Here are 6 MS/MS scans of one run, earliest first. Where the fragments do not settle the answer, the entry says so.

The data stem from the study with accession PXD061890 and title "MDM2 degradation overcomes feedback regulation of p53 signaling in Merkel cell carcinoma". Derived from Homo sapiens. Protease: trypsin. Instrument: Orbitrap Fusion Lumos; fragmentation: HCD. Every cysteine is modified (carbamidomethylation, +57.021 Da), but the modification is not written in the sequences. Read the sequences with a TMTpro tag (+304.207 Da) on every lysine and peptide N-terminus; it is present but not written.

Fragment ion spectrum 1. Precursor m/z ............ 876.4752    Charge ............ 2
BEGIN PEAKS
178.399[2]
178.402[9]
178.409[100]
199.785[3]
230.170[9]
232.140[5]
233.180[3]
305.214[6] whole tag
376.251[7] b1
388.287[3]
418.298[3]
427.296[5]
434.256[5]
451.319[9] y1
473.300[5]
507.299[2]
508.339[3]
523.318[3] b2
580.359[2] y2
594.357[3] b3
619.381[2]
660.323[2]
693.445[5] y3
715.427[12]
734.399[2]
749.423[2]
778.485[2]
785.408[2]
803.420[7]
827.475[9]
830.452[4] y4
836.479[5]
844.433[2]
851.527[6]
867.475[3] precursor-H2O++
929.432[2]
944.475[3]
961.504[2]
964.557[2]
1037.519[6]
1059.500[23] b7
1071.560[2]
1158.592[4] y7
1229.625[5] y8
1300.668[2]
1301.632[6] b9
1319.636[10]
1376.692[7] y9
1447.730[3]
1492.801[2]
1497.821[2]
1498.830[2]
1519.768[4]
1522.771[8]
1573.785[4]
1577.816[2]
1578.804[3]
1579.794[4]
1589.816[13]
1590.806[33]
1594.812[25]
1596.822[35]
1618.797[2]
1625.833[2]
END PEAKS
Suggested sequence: AFAAQEDLEK + a sodium ion in place of a proton (+21.982 Da) (site open)
Confidence: high, 90%
Taxon: Homo sapiens

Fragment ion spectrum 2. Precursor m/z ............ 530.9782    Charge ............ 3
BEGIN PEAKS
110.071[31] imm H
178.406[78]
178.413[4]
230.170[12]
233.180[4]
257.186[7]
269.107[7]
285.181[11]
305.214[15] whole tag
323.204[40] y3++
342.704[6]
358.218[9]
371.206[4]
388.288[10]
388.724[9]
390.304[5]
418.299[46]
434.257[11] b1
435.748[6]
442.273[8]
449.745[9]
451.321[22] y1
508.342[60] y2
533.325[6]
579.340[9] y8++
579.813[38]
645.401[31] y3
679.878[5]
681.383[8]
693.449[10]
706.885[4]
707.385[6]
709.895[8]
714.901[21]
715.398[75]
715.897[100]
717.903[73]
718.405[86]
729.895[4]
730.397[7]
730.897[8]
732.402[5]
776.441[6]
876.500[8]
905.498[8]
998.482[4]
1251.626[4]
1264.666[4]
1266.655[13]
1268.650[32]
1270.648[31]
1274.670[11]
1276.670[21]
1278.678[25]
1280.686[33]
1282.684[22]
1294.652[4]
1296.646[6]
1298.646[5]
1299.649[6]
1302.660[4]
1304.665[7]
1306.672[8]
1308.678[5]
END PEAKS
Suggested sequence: EAVRADHGK
Confidence: very low, 15%
Lower-ranked matches: EVITEIEK with a sodium ion in place of a proton (+21.982 Da) (unlocalised) (very low, 10%)
More than one peptide fits the precursor and some of the fragments.

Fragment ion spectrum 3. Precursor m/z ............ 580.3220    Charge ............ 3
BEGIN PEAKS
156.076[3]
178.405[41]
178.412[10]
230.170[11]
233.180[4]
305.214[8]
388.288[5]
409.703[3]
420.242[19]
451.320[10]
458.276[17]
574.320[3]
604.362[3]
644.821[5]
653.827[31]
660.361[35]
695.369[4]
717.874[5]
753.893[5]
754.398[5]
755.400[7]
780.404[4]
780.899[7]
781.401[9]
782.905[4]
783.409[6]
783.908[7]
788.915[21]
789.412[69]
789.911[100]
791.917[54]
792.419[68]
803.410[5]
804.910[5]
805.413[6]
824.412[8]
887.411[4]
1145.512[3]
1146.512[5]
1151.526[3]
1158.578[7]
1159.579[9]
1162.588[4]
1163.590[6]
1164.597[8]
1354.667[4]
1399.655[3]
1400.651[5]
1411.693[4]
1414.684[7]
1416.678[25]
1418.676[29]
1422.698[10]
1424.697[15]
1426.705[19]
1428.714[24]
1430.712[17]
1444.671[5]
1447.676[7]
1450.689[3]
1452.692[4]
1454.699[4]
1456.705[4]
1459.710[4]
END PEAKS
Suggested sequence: none found

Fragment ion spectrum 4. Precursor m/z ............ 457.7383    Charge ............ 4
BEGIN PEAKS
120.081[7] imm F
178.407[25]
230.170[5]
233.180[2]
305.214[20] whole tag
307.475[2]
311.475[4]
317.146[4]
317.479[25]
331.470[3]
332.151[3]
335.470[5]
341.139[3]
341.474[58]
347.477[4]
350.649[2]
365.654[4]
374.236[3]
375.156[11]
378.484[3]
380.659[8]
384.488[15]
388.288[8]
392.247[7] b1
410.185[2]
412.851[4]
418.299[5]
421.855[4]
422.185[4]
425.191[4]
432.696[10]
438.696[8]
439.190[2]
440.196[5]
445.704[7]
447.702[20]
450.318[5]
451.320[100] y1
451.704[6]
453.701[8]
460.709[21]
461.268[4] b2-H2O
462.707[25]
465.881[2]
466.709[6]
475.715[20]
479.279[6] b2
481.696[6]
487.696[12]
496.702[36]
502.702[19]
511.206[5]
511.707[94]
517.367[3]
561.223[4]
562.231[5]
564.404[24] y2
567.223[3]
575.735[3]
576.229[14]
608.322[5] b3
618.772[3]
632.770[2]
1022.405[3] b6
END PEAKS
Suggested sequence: SSENFDELLK, carrying a calcium ion in place of two protons (+37.947 Da) at an undetermined site
Confidence: high, 90%
Taxon: Homo sapiens

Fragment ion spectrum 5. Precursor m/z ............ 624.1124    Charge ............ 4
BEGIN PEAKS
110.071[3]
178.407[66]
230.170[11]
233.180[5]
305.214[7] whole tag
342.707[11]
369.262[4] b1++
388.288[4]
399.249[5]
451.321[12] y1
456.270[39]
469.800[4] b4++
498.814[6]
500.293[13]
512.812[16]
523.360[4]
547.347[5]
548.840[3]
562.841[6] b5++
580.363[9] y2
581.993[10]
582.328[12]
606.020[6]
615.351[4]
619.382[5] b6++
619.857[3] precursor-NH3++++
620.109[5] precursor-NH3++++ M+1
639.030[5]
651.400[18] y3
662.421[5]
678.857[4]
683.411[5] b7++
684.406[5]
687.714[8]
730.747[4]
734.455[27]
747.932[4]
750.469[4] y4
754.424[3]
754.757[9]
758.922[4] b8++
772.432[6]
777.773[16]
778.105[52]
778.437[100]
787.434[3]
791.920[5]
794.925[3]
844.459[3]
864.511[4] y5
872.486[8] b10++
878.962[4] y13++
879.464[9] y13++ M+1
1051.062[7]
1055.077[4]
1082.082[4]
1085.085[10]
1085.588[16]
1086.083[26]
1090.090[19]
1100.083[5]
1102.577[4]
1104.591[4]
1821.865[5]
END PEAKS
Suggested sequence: KGGSWIQEINVAEK with a sodium ion in place of a proton (+21.982 Da); the site is not settled
Confidence: high, 90%
Taxon: Homo sapiens

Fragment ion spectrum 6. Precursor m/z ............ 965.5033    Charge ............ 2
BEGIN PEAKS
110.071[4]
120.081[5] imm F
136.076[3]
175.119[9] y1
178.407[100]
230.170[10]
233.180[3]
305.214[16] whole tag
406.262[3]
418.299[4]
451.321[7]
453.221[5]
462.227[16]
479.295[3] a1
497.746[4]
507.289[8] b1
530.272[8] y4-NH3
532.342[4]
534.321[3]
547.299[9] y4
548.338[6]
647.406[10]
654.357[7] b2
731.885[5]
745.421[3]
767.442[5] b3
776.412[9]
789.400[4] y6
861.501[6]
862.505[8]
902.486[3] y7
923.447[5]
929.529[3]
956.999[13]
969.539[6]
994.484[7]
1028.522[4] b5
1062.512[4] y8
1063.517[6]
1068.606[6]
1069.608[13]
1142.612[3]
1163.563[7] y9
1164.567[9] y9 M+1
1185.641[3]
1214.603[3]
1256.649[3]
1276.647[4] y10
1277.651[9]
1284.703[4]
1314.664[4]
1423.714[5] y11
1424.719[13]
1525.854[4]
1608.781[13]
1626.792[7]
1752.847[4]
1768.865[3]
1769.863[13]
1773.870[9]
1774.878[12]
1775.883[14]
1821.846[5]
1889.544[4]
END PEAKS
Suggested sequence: W(+15.99)FLTCINQPQFR
Confidence: high, 90%
Calculated mass: 1928.9892 Da; Taxon: Homo sapiens; Order not fixed by the main ion series: N7-Q8, P9-F11